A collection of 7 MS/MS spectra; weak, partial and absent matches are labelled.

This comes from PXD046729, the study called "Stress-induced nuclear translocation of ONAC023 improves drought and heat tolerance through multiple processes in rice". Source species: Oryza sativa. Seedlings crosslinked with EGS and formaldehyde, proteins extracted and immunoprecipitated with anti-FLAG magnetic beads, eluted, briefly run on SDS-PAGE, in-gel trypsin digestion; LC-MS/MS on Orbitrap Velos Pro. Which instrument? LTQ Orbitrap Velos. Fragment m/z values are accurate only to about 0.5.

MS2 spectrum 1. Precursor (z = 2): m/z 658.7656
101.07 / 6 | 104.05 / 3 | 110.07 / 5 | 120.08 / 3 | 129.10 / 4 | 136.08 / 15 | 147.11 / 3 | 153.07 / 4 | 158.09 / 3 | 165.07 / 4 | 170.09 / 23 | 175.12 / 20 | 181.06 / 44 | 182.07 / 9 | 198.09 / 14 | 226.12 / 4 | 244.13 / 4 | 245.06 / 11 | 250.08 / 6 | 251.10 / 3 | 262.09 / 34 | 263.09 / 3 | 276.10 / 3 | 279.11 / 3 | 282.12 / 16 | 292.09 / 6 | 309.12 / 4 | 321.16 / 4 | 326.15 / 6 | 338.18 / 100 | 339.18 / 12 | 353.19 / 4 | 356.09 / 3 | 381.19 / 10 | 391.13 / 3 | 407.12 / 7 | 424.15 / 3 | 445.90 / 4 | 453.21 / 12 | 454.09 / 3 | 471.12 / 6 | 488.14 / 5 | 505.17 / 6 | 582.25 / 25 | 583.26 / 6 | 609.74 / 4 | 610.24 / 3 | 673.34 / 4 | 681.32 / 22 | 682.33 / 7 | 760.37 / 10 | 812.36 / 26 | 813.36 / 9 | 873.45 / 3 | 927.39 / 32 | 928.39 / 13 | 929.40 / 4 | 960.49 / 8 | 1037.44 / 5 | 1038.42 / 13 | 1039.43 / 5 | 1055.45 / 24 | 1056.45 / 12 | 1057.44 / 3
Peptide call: (ac)-MSKS(ph)APSDQ(deam)SR
Match confidence: uncertain, 40%
Alternative assignments: (ac)-MSKS(ph)APSDQSR with an M+1 precursor - uncertain, 40%
Interpreted peaks (first sequence): 104.05 [imm(M)], 158.09 [y1-NH3], 175.12 [y1], 244.13 [y2-H2O], 245.06 [y2-NH3], 262.09 [y2], 381.19 [y7²⁺], 391.13 [y3], 488.14 [y4-H2O], 610.24 [b5-NH3], 673.34 [y6-NH3], 928.39 [y8], 929.40 [y8 isotope], 1037.44 [b9-H2O], 1038.42 [y9-H2O or b9-NH3], 1055.45 [b9], 1056.45 [y9], 1057.44 [y9 isotope]

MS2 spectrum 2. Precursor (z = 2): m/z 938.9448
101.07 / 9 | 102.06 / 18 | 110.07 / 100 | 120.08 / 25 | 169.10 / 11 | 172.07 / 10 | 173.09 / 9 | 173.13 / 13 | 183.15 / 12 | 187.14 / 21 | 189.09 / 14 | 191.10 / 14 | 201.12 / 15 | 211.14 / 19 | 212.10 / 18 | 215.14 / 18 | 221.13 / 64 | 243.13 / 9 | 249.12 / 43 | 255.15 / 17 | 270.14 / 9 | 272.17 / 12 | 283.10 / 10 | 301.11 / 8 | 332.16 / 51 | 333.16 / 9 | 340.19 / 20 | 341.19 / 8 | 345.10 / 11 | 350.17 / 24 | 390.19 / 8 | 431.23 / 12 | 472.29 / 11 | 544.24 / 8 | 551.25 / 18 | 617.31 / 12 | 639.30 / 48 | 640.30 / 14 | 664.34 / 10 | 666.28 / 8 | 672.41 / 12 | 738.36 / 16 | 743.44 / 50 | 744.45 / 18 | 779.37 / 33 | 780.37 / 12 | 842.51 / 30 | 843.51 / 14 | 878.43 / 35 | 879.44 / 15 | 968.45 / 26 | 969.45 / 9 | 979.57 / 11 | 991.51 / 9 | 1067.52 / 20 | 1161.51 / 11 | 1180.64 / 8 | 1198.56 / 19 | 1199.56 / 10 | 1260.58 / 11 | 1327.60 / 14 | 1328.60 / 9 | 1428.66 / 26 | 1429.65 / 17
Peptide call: not identified

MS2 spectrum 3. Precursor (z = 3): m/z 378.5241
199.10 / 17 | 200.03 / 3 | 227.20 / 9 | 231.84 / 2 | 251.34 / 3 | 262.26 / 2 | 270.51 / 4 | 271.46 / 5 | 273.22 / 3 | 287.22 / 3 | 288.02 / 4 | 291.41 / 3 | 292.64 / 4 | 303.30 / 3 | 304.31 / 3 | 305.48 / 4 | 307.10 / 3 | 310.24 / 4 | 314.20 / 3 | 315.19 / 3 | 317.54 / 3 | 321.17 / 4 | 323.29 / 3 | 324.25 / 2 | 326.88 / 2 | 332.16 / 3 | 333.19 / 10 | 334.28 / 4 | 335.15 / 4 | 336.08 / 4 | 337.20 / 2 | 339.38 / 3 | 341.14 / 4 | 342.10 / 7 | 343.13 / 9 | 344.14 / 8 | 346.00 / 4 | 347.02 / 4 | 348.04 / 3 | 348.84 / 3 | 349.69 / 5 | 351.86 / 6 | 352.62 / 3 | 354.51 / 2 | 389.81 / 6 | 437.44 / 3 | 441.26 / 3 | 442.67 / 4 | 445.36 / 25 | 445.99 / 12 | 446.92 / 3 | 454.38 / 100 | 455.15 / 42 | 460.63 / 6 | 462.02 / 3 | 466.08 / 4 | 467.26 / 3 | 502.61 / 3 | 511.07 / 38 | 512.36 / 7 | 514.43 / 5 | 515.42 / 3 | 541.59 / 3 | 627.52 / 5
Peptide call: LILS(ph)LVTS(ph)K
Match confidence: uncertain, 45%
Alternative assignments: LILS(ph)LVT(ph)SK - outside chance, 35%; LILSLVT(ph)S(ph)K - outside chance, 10%
Interpreted peaks (first sequence): 227.20 [b2], 445.36 [b8-H3PO4²⁺ or y7-H2O²⁺], 454.38 [y7²⁺], 511.07 [y8²⁺], 514.43 [y4], 627.52 [y5]

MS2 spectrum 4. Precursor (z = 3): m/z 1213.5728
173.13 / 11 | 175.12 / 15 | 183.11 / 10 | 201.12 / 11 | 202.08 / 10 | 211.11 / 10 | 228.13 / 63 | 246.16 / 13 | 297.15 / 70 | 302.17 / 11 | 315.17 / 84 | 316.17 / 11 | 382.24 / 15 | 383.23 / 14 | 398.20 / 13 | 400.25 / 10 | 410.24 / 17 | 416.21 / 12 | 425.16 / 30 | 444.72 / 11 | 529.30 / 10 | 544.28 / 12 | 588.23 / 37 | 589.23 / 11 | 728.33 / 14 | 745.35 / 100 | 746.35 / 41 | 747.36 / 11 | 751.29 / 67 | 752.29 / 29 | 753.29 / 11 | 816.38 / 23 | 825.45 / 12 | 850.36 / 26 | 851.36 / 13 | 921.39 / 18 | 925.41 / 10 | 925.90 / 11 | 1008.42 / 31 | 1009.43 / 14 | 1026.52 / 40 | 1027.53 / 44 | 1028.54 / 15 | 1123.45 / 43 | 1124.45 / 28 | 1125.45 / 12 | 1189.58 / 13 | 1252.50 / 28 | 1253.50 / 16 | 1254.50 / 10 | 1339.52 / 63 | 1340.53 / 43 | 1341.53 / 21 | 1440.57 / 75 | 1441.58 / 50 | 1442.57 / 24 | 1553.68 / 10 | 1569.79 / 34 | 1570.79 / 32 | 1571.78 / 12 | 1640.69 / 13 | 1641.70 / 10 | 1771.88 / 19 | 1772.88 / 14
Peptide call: unknown

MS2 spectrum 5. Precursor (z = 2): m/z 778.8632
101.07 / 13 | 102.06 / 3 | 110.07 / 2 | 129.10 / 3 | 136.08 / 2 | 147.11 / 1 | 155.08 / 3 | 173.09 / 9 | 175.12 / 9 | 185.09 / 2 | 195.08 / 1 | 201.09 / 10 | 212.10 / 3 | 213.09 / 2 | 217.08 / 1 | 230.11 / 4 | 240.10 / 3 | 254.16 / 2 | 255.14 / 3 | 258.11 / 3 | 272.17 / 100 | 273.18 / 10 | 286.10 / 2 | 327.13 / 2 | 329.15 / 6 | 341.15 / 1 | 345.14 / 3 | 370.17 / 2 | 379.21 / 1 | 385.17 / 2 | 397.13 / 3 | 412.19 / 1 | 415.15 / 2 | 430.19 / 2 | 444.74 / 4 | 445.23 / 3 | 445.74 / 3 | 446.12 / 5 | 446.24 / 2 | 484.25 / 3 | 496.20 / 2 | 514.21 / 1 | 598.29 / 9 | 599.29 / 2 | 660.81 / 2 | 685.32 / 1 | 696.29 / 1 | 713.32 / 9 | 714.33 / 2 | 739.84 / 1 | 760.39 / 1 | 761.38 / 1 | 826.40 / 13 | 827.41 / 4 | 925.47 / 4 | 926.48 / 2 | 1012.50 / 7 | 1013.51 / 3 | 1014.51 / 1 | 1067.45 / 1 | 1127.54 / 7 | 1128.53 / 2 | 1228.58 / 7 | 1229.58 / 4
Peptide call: none found

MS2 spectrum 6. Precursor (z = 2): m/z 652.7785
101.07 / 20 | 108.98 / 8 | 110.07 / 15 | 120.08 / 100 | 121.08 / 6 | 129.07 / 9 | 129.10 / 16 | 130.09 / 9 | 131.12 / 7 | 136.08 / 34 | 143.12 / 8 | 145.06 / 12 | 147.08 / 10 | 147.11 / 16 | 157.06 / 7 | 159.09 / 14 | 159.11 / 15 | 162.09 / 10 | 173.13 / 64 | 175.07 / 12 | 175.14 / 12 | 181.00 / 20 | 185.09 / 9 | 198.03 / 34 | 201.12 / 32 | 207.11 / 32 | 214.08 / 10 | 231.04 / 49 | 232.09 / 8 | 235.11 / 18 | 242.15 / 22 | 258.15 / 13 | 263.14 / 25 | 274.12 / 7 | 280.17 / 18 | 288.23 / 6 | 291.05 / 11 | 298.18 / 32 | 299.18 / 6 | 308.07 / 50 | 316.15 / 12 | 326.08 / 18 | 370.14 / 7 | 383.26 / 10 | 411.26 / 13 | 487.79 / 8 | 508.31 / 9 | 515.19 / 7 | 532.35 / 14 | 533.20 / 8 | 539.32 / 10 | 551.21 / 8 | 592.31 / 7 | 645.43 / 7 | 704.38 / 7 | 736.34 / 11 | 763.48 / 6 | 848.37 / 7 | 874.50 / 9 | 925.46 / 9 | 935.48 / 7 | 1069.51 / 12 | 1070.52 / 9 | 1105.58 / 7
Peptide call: unassigned

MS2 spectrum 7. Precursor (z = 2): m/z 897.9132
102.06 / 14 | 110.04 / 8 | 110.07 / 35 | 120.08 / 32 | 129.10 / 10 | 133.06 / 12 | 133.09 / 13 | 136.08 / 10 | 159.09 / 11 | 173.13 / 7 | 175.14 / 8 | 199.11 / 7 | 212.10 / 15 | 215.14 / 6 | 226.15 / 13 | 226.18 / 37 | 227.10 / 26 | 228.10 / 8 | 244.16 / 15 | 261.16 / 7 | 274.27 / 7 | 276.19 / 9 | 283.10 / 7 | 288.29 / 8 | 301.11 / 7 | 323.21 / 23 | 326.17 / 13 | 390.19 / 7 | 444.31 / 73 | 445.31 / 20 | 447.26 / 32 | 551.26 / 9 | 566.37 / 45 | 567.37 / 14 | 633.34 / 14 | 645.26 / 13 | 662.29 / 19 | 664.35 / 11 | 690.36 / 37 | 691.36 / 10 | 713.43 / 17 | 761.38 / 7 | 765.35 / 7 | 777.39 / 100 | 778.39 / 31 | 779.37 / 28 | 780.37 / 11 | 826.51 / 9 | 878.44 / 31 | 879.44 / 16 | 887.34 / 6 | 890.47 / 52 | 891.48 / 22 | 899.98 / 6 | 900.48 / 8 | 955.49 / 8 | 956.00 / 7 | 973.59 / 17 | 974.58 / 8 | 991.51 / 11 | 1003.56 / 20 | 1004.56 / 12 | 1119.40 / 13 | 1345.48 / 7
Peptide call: no reliable match